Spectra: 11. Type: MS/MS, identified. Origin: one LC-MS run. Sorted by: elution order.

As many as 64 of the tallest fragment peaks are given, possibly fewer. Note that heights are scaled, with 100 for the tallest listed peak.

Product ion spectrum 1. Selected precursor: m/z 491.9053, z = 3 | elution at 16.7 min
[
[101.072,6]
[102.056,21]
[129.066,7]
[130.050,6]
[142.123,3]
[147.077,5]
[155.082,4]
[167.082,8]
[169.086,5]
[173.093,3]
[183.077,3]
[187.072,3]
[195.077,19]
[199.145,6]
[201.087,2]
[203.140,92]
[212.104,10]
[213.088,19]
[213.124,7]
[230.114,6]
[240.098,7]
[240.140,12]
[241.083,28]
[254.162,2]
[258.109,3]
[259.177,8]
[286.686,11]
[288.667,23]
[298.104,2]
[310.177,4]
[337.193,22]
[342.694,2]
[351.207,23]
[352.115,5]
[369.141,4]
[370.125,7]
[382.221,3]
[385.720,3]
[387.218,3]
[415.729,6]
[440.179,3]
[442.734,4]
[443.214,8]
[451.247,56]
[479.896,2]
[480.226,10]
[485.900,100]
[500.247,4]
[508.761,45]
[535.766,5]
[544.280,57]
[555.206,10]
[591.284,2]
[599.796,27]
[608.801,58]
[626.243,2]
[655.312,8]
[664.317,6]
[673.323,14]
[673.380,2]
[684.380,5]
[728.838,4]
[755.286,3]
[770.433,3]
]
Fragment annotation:
| m/z | ion |
|---|---|
| 101.072 | a(1) |
| 102.056 | immonium E |
| 129.066 | y(1)-H2O |
| 130.050 | y(1)-NH3 |
| 147.077 | y(1) |
| 173.093 | internal EA-CO |
| 183.077 | internal EA-H2O |
| 187.072 | internal AD |
| 201.087 | internal EA |
| 230.114 | a(2) |
| 240.098 | b(2)-H2O |
| 241.083 | b(2)-NH3 |
| 258.109 | b(2) |
| 286.686 | y(4) 2+ |
| 342.694 | y(5)-NH3 2+ |
| 351.207 | y(5) 2+ |
| 369.141 | b(3)-H2O |
| 370.125 | b(3)-NH3 |
| 415.729 | y(6) 2+ |
| 440.179 | b(4)-H2O |
| 442.734 | y(7)-NH3 2+ |
| 451.247 | y(7) 2+ |
| 485.900 | prec-H2O 3+ |
| 500.247 | y(8)-NH3 2+ |
| 508.761 | y(8) 2+ |
| 535.766 | y(9)-NH3 2+ |
| 544.280 | y(9) 2+ |
| 555.206 | b(5)-H2O |
| 599.796 | y(10)-H2O 2+ |
| 608.801 | y(10) 2+ |
| 626.243 | b(6)-H2O |
| 655.312 | b(11)-H2O 2+ |
| 664.317 | b(11) 2+ |
| 673.323 | y(11) 2+ |
| 684.380 | y(5)-NH3 |
| 755.286 | b(7)-H2O |
Proposed sequence: QEEADAEERRLQ
Match confidence: very high
Monoisotopic mass: 1472.6855 Da; Organism: Mus musculus

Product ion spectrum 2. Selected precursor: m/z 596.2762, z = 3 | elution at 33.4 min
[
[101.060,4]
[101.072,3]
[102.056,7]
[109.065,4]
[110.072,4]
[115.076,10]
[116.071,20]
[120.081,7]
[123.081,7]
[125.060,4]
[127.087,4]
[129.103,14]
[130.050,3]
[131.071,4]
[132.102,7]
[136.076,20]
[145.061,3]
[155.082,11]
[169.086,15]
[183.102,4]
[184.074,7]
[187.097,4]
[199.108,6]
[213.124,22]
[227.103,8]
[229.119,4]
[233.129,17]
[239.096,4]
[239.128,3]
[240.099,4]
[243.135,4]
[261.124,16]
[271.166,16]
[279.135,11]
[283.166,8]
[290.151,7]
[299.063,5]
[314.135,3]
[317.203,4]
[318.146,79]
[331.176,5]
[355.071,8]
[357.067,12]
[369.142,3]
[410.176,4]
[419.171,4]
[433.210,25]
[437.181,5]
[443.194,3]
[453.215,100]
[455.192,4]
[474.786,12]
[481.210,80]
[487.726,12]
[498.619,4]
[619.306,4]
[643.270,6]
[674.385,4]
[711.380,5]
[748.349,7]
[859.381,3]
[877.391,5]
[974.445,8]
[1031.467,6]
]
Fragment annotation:
| m/z | ion |
|---|---|
| 101.072 | a(1) |
| 102.056 | immonium E |
| 229.119 | y(2)-H2O |
| 240.099 | b(2)-NH3 |
| 369.142 | b(3)-NH3 |
| 487.726 | y(8) 2+ |
| 619.306 | y(5) |
| 643.270 | b(5) |
| 748.349 | y(6) |
| 859.381 | y(7)-H2O |
| 877.391 | y(7) |
| 974.445 | y(8) |
| 1031.467 | y(9) |
Proposed sequence: QQEEQLGPEESREEV
Match confidence: high
Monoisotopic mass: 1785.8017 Da; Organism: Mus musculus

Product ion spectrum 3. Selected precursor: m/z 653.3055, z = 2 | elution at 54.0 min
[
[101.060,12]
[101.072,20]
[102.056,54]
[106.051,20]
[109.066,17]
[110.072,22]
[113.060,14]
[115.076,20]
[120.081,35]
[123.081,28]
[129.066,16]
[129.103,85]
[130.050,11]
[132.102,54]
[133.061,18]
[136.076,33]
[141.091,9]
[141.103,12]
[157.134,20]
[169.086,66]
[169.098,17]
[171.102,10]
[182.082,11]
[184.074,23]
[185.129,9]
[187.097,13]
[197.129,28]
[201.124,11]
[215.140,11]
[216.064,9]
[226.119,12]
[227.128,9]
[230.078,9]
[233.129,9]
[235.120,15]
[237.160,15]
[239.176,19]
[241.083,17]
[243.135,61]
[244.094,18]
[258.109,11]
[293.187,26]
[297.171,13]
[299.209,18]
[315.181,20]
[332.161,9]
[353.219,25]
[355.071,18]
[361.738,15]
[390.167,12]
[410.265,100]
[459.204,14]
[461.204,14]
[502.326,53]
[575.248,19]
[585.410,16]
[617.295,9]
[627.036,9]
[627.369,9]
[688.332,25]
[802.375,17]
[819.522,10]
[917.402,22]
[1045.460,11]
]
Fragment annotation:
| m/z | ion |
|---|---|
| 101.072 | immonium Q |
| 102.056 | immonium E |
| 132.102 | y(1) |
| 136.076 | immonium Y |
| 141.103 | a(2) |
| 169.098 | b(2) |
| 243.135 | y(2)-H2O |
| 332.161 | b(3) |
| 390.167 | internal PYE |
| 461.204 | b(4) |
| 575.248 | b(5) |
| 617.295 | internal PYENL |
| 688.332 | b(6) |
| 802.375 | b(7) |
| 917.402 | b(8) |
| 1045.460 | b(9) |
Proposed sequence: APYENLNDQEL
Match confidence: very high
Monoisotopic mass: 1304.5885 Da; Organism: Mus musculus

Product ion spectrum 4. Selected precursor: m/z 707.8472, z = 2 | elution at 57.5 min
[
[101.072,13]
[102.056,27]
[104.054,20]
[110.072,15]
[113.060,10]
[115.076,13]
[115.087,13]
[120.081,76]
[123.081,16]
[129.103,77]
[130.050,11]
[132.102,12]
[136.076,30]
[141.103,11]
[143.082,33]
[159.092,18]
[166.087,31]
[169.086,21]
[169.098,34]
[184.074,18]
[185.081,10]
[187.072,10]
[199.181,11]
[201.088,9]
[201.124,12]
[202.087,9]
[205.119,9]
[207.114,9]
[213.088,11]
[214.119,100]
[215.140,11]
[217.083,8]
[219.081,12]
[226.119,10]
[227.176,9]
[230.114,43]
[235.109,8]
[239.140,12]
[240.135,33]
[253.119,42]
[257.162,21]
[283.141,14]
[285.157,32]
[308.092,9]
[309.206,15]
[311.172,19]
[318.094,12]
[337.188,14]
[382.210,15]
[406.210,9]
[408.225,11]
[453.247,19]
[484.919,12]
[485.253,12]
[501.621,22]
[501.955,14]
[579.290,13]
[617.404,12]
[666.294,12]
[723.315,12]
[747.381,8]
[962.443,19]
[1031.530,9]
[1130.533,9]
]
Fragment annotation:
| m/z | ion |
|---|---|
| 101.072 | immonium Q |
| 104.054 | immonium M |
| 115.087 | a(2) |
| 120.081 | immonium F |
| 143.082 | b(2) |
| 166.087 | y(1) |
| 214.119 | b(3) |
| 226.119 | internal AGP |
| 235.109 | y(2)-H2O |
| 240.135 | internal AAP |
| 253.119 | y(2) |
| 257.162 | a(4) |
| 283.141 | internal PGQ |
| 285.157 | b(4) |
| 311.172 | internal AAAP |
| 337.188 | internal APAP |
| 382.210 | b(5) |
| 408.225 | internal PAPAA |
| 453.247 | b(6) |
| 666.294 | y(6) |
| 723.315 | y(7) |
| 962.443 | y(10) |
| 1031.530 | b(13) |
| 1130.533 | y(12) |
Proposed sequence: AAAAPAPAAGPGQMSF
Match confidence: very high
Monoisotopic mass: 1413.6711 Da; Organism: Mus musculus

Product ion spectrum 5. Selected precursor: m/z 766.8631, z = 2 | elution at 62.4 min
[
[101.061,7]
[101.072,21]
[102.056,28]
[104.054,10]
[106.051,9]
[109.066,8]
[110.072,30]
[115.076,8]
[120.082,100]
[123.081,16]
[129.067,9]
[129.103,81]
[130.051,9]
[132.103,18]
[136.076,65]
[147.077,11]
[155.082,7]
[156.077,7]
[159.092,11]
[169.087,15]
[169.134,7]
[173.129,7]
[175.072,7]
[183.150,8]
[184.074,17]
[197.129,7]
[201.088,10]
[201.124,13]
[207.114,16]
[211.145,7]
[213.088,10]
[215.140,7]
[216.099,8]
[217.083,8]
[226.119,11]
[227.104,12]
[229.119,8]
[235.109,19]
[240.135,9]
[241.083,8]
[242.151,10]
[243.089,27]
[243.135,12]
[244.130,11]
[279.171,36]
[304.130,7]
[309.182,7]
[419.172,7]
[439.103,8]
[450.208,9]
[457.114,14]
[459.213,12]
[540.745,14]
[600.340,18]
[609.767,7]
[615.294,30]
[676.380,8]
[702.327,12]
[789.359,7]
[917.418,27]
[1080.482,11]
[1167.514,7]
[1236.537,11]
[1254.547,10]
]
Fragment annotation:
| m/z | ion |
|---|---|
| 101.072 | immonium Q |
| 104.054 | immonium M |
| 120.082 | immonium F |
| 132.103 | y(1) |
| 136.076 | immonium Y |
| 279.171 | y(2) |
| 419.172 | b(3) |
| 450.208 | b(8)-H2O 2+ |
| 459.213 | b(8) 2+ |
| 540.745 | b(9) 2+ |
| 615.294 | b(5) |
| 702.327 | b(6) |
| 789.359 | b(7) |
| 917.418 | b(8) |
| 1080.482 | b(9) |
| 1167.514 | b(10) |
| 1236.537 | b(11)-H2O |
| 1254.547 | b(11) |
Proposed sequence: M[+15.9949]RDPVSSQYSSFL
Match confidence: very high
Monoisotopic mass: 1531.6977 Da; Organism: Mus musculus

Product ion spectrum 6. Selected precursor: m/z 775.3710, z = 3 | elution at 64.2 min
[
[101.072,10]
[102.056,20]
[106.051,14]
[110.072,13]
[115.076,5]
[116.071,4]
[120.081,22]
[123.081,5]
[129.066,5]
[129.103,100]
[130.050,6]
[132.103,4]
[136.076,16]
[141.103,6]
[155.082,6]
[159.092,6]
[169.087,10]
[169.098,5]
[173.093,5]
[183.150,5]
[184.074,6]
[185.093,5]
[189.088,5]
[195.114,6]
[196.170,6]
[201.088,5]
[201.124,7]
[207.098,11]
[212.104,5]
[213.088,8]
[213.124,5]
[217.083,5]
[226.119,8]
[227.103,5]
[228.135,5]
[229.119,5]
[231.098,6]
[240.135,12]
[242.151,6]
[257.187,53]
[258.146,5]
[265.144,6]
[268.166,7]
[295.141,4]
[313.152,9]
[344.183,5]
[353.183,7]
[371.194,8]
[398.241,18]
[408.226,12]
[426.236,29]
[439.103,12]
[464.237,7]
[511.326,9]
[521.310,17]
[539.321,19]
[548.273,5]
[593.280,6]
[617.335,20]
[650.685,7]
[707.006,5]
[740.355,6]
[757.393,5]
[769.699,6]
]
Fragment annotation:
| m/z | ion |
|---|---|
| 101.072 | immonium Q |
| 102.056 | immonium E |
| 106.051 | y(1) |
| 189.088 | y(2)-H2O |
| 207.098 | y(2) |
| 242.151 | b(2) |
| 353.183 | b(3)-H2O |
| 371.194 | b(3) |
| 464.237 | y(4) |
| 548.273 | b(10)-H2O 2+ |
| 593.280 | y(5) |
| 769.699 | prec-NH3 3+ |
Proposed sequence: [+42.0106]-AKEGVEKAEETEQM[+15.9949]IEKETS
Match confidence: high
Monoisotopic mass: 2323.0737 Da; Organism: Mus musculus

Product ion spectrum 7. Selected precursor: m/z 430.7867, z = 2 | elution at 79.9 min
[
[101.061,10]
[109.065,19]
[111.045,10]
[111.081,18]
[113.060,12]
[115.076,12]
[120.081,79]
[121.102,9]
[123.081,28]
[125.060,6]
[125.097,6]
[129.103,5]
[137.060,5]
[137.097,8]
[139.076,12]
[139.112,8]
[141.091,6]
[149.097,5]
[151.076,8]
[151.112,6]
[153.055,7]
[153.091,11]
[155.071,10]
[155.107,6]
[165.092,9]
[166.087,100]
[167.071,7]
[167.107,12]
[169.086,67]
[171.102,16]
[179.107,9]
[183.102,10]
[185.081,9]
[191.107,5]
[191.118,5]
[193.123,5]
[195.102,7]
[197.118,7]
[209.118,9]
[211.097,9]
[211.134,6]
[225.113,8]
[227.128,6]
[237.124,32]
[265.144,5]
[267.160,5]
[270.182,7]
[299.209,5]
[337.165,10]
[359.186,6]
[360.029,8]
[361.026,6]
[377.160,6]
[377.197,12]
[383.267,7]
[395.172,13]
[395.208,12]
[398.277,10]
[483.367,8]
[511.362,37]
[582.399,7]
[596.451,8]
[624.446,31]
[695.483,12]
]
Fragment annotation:
| m/z | ion |
|---|---|
| 120.081 | immonium F |
| 166.087 | y(1) |
| 237.124 | y(2) |
| 270.182 | internal GLV |
| 299.209 | b(3) |
| 383.267 | internal GLVL |
| 398.277 | b(4) |
| 483.367 | a(5) |
| 511.362 | b(5) |
| 596.451 | a(6) |
| 624.446 | b(6) |
| 695.483 | b(7) |
Proposed sequence: KGLVLIAF
Match confidence: very high
Monoisotopic mass: 859.5531 Da

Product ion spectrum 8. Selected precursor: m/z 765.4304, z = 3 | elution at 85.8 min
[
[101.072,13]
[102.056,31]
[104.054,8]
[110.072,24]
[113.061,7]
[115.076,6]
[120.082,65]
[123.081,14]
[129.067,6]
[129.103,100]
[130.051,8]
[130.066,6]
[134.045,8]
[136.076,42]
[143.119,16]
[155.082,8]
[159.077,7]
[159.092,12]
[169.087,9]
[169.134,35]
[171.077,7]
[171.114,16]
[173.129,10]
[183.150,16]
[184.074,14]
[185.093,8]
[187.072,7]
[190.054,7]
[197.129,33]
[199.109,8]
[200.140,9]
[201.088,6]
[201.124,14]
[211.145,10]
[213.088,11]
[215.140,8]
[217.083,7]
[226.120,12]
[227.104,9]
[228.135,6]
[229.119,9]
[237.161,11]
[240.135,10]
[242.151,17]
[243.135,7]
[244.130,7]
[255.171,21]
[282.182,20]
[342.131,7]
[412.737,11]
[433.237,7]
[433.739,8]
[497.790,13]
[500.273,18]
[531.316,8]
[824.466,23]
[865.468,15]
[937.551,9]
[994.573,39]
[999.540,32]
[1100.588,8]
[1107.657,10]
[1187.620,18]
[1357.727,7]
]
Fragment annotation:
| m/z | ion |
|---|---|
| 102.056 | immonium E |
| 412.737 | b(7) 2+ |
| 497.790 | b(9) 2+ |
| 500.273 | y(9) 2+ |
| 531.316 | y(5) |
| 824.466 | b(7) |
| 937.551 | b(8) |
| 994.573 | b(9) |
| 999.540 | y(9) |
| 1100.588 | y(10) |
| 1107.657 | b(10) |
| 1187.620 | y(11) |
| 1357.727 | y(13) |
Proposed sequence: LRPTLNELGISTPEELGLDKV
Match confidence: high
Monoisotopic mass: 2293.2529 Da; Organism: Mus musculus

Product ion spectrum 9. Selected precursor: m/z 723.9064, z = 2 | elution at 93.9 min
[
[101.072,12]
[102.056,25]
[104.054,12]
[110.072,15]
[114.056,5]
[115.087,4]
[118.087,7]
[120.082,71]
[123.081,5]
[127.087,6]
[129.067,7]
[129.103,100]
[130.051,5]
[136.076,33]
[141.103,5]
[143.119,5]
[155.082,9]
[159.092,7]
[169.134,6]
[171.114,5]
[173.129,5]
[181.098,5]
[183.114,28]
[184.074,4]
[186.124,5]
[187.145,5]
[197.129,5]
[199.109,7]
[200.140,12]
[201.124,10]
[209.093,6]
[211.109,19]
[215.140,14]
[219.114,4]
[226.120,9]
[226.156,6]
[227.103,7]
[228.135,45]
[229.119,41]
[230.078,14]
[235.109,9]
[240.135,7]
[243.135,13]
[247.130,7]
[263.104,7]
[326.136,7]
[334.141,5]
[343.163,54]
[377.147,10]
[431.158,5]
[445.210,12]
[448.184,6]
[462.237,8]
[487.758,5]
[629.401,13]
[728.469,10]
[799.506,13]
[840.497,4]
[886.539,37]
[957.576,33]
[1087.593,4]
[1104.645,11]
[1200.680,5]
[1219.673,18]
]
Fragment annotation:
| m/z | ion |
|---|---|
| 102.056 | immonium E |
| 118.087 | y(1) |
| 120.082 | immonium F |
| 143.119 | internal AV-CO |
| 171.114 | internal AV |
| 200.140 | a(2) |
| 211.109 | b(2)-NH3 |
| 215.140 | internal LE-CO |
| 219.114 | internal FA |
| 228.135 | b(2) |
| 229.119 | y(2)-H2O |
| 230.078 | internal ND |
| 235.109 | internal DF-CO |
| 243.135 | internal LE |
| 247.130 | y(2) |
| 263.104 | internal DF |
| 326.136 | b(3)-NH3 |
| 334.141 | internal DFA |
| 343.163 | b(3) |
| 377.147 | internal NDF |
| 448.184 | internal NDFA |
| 487.758 | b(9) 2+ |
| 629.401 | y(5) |
| 728.469 | y(6) |
| 799.506 | y(7) |
| 886.539 | y(8) |
| 957.576 | y(9) |
| 1087.593 | b(10) |
| 1104.645 | y(10) |
| 1200.680 | b(11) |
| 1219.673 | y(11) |
Proposed sequence: LNDFASAVRILEV
Match confidence: very high
Monoisotopic mass: 1445.7878 Da; Organism: Mus musculus

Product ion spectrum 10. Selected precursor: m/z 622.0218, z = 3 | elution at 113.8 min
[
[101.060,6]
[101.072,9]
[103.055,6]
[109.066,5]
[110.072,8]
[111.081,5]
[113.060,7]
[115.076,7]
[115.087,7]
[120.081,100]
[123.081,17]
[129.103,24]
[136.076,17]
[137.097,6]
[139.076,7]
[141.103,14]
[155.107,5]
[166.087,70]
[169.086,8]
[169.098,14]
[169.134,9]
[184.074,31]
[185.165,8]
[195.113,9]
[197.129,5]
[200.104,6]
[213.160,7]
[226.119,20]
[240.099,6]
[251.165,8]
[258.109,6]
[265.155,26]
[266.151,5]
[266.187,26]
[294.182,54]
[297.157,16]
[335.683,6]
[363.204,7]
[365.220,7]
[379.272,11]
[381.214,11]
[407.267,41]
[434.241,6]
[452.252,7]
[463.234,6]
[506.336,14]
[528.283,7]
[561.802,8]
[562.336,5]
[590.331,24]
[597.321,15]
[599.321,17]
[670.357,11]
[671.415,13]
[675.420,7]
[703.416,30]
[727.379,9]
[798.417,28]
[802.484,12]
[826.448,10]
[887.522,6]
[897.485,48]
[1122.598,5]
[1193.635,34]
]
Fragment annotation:
| m/z | ion |
|---|---|
| 101.072 | immonium Q |
| 120.081 | immonium F |
| 141.103 | a(2) |
| 166.087 | y(1) |
| 169.098 | b(2) |
| 169.134 | internal VP-CO |
| 185.165 | internal VL-CO |
| 195.113 | internal PP |
| 197.129 | internal VP |
| 200.104 | internal AQ |
| 213.160 | internal VL |
| 226.119 | internal PQ |
| 265.155 | y(2) |
| 266.151 | b(3) |
| 294.182 | internal PPV |
| 297.157 | internal PQA |
| 365.220 | internal APPV |
| 381.214 | internal PPSV |
| 407.267 | internal PPVL |
| 434.241 | b(5)-H2O |
| 452.252 | b(5) |
| 506.336 | internal PPVLV |
| 528.283 | internal PPSVF |
| 590.331 | internal PQAPPV |
| 599.321 | b(6) |
| 670.357 | b(7) |
| 671.415 | y(6) |
| 798.417 | b(8) |
| 897.485 | b(9) |
| 1122.598 | b(11) |
| 1193.635 | b(12) |
Proposed sequence: APPSVFAQVPQAPPVLVF
Match confidence: very high
Monoisotopic mass: 1863.0295 Da; Organism: Mus musculus

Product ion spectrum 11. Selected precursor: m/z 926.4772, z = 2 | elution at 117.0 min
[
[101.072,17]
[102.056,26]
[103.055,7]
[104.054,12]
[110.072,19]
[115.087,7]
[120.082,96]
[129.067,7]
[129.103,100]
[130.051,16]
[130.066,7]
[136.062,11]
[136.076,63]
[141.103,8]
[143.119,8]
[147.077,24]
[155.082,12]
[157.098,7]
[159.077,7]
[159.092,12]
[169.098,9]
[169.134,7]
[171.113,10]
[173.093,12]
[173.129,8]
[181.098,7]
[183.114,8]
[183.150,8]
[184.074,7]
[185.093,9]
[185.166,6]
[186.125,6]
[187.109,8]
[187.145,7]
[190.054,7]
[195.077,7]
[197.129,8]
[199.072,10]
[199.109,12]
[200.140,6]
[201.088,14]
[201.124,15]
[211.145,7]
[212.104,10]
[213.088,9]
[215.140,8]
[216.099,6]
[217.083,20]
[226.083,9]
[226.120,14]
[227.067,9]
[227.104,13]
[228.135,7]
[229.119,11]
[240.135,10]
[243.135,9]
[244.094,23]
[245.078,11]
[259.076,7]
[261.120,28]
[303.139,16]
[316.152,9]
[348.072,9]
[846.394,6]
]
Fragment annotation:
| m/z | ion |
|---|---|
| 101.072 | immonium Q |
| 102.056 | immonium E |
| 104.054 | immonium M |
| 129.067 | y(1)-H2O |
| 130.051 | y(1)-NH3 |
| 136.076 | immonium Y |
| 147.077 | y(1) |
| 201.124 | a(2) |
| 229.119 | b(2) |
| 244.094 | y(2)-NH3 |
| 261.120 | y(2) |
| 846.394 | b(7) |
Proposed sequence: LDEDM[+15.9949]LLKVLEYLNQ
Match confidence: high
Monoisotopic mass: 1850.9336 Da; Organism: Mus musculus

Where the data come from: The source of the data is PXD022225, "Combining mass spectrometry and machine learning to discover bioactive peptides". The sample under study is from Mus musculus. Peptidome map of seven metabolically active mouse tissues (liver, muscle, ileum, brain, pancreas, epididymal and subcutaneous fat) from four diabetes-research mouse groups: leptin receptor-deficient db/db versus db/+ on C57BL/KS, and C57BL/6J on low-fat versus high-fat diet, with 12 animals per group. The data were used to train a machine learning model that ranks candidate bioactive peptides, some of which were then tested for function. Experimental condition: material: brain; strain: C57BL/KS; genotype: Lepr db/+; health: lean control; time: age 15 weeks. The peptides under study were measured in the absence of a protease digestion step. For these spectra the fragmentation method was HCD.